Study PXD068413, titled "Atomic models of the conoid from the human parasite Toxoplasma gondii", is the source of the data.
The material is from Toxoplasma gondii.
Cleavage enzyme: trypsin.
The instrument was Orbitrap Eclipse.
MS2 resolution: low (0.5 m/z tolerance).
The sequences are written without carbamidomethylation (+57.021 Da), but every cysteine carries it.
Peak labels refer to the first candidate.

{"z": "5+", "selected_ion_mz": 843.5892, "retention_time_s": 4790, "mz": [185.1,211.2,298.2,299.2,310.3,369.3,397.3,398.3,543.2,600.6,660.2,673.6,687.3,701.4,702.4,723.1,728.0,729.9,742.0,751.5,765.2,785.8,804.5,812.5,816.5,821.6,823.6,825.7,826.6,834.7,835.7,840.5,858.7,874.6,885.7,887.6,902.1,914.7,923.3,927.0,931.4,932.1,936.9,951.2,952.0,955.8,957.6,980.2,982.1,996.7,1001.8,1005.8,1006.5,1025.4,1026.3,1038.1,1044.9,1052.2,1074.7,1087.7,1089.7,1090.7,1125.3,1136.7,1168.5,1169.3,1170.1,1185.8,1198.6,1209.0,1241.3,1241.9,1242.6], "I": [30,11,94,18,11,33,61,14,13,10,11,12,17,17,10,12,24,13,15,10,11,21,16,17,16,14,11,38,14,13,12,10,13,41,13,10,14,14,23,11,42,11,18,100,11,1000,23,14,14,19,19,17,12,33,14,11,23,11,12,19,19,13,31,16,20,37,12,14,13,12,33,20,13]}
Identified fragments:
923.3 → y18 2+
1025.4 → y20 2+
1125.3 → y22 2+
185.1 → b2
298.2 → b3
397.3 → b4
369.3 → a4
398.3 → b4 M+1
Leading candidate: SPLVPPAFFEDAHADFHSAEGFEAAERGDQTAEGSPEAAR
Match probability: 0.90
Other candidates: none in contention
PTMs: none | Bonds covered: 6 of 39 | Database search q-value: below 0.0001 | Protein match: NLI interacting factor family phosphatase (TGME49_202550, S8F348) | Precursor neutral mass: 4212.910 Da | Stretches of unproven order: S1-P2, P5-S18, A19-E20, G21-F22, E23-R40